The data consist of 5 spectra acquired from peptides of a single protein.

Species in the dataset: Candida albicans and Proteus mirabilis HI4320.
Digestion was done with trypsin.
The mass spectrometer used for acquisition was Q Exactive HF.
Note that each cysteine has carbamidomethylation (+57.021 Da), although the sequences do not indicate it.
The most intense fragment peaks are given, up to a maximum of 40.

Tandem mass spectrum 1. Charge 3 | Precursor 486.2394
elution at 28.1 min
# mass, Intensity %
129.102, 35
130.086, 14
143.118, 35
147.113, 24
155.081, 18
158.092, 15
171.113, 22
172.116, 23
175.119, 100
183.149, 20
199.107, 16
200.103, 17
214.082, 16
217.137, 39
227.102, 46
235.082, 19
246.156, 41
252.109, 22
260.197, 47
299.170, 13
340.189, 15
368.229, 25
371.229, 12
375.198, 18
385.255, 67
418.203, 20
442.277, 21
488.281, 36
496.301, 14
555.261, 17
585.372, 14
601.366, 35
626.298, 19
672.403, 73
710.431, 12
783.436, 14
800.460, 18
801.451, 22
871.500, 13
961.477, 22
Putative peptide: MLNHCESVTPLR
Certainty: almost certain
Peak annotations: 175.119 is y1, 385.255 is y3, 585.372 is y5, 672.403 is y6, 801.451 is y7, 961.477 is y8, 158.092 is y1-NH3, 368.229 is y3-NH3, 783.436 is y7-H2O, 217.137 is a2

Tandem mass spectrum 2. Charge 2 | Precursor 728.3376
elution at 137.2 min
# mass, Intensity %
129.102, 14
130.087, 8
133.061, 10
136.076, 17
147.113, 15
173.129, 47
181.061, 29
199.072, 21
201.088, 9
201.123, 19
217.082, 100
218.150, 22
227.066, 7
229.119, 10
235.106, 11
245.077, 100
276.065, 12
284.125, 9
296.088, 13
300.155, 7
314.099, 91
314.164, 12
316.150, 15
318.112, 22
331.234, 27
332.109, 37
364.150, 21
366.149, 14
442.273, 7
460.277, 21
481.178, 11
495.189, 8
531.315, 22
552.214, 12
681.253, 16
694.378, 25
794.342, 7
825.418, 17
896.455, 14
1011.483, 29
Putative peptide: DESIDAMYAELAK
Certainty: almost certain
Peak annotations: 147.113 is y1, 218.150 is y2, 331.234 is y3, 460.277 is y4, 531.315 is y5, 694.378 is y6, 825.418 is y7, 896.455 is y8, 1011.483 is y9, 245.077 is b2, 332.109 is b3, 129.102 is y1-H2O, 130.087 is y1-NH3, 201.123 is y2-NH3, 227.066 is b2-H2O, 314.099 is b3-H2O, 217.082 is a2, 201.088 is int. AE, 229.119 is int. ID, 235.106 is int. YA, 300.155 is int. IDA, 316.150 is int. SID, 318.112 is int. DAM, 364.150 is int. YAE, 366.149 is int. AMY, 481.178 is int. DAMY, 495.189 is int. MYAE, 136.076 is Imm-Y

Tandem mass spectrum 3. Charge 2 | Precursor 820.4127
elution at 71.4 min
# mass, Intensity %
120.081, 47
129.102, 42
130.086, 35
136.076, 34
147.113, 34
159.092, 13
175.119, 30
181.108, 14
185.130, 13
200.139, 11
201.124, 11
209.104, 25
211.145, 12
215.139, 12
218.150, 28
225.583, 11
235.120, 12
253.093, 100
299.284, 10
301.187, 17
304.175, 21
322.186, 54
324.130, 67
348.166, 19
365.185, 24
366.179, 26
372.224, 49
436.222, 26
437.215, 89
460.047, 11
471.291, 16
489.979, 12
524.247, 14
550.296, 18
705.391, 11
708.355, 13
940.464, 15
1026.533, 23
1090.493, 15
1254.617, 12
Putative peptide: IAHDISAYSFVAM[Oxidation]AK
Certainty: almost certain
Peak annotations: 147.113 is y1, 218.150 is y2, 365.185 is y3, 436.222 is y4, 185.130 is b2, 322.186 is b3, 437.215 is b4, 550.296 is b5, 129.102 is y1-H2O, 130.086 is y1-NH3, 200.139 is y2-H2O, 201.124 is y2-NH3, 301.187 is y3-CH4SO, 372.224 is y4-CH4SO, 471.291 is y5-CH4SO, 705.391 is y7-CH4SO, 304.175 is b3-H2O, 181.108 is int. AH-CO, 209.104 is int. AH, 253.093 is int. HD, 324.130 is int. AHD, 366.179 is int. HDI, 120.081 is Imm-F, 136.076 is Imm-Y

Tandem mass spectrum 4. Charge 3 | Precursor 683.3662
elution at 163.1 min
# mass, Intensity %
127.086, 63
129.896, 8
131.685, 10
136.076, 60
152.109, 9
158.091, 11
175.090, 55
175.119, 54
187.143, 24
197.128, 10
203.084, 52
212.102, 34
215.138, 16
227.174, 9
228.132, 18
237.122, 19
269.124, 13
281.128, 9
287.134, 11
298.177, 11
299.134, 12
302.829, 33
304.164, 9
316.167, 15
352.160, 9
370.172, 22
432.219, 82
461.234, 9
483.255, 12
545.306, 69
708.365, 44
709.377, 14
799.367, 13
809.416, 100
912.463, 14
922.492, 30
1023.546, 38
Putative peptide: AMLNPNSALLTLTYLGAER
Certainty: almost certain
Peak annotations: 175.119 is y1, 304.164 is y2, 432.219 is y4, 545.306 is y5, 708.365 is y6, 809.416 is y7, 922.492 is y8, 1023.546 is y9, 203.084 is b2, 316.167 is b3, 799.367 is b8, 912.463 is b9, 158.091 is y1-NH3, 287.134 is y2-NH3, 175.090 is a2, 187.143 is int. LT-CO, 197.128 is int. LT-H2O, 212.102 is int. NP, 215.138 is int. LT, 227.174 is int. LL, 228.132 is int. LN, 299.134 is int. PNS, 370.172 is int. PNSA, 483.255 is int. PNSAL, 136.076 is Imm-Y

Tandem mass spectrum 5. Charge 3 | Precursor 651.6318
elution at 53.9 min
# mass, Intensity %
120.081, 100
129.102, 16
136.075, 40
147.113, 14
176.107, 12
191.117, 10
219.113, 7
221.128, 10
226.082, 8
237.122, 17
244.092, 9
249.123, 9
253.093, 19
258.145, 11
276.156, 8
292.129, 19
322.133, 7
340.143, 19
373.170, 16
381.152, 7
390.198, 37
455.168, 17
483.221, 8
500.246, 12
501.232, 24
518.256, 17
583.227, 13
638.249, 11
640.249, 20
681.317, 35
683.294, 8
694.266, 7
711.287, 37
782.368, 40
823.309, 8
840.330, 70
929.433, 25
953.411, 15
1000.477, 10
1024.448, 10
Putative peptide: AMHDQGAELAFTYQNEK
Certainty: almost certain
Peak annotations: 147.113 is y1, 276.156 is y2, 390.198 is y3, 518.256 is y4, 681.317 is y5, 782.368 is y6, 929.433 is y7, 1000.477 is y8, 340.143 is b3, 455.168 is b4, 583.227 is b5, 640.249 is b6, 711.287 is b7, 840.330 is b8, 953.411 is b9, 1024.448 is b10, 129.102 is y1-H2O, 258.145 is y2-H2O, 373.170 is y3-NH3, 500.246 is y4-H2O, 501.232 is y4-NH3, 322.133 is b3-H2O, 694.266 is b7-NH3, 823.309 is b8-NH3, 683.294 is a7, 191.117 is int. AF-CO, 219.113 is int. AF, 221.128 is int. FT-CO, 244.092 is int. DQ, 249.123 is int. FT, 253.093 is int. HD, 292.129 is int. YQ, 381.152 is int. HDQ, 483.221 is int. AFTY, 120.081 is Imm-F, 136.075 is Imm-Y

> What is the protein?
Enoyl-[acyl-carrier-protein] reductase [NADH] (fabI, B4EWL3, Proteus mirabilis).

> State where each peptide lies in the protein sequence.
AMHDQGAELAFTYQNEK (27-43), DESIDAMYAELAK (68-80), IAHDISAYSFVAMAK (115-129), AMLNPNSALLTLTYLGAER (133-151), MLNHCESVTPLR (206-217).

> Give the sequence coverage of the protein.
29% coverage, from 76 of 262 residues.